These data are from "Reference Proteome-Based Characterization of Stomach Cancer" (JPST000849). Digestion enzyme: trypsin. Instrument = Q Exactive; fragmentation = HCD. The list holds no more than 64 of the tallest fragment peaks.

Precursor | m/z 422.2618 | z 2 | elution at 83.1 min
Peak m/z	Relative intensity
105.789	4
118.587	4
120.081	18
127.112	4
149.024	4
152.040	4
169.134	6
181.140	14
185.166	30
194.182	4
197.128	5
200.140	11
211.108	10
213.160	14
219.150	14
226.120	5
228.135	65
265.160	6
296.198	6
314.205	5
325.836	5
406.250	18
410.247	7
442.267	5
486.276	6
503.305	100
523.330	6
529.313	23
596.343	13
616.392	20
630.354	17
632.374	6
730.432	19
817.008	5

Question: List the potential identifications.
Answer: INIPPQR[+6.0201]
Certainty: secure
Alternative assignments: n/a

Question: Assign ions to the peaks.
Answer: y1 at 181.140, a2 at 200.140, b2-NH3 at 211.108, internal PQ at 226.120, b2 at 228.135, y3 at 406.250, y4-NH3 at 486.276, y4 at 503.305, y5 at 616.392, y6 at 730.432

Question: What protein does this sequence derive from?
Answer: Ras GTPase-activating protein-binding protein 1 (G3BP1, Q13283), residues 308 to 314.

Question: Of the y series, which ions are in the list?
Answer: y1, y3, y4, y5 and y6.

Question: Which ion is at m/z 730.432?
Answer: Identity of m/z 730.432: y6 - the last 6 residues (NIPPQR), charge 1+.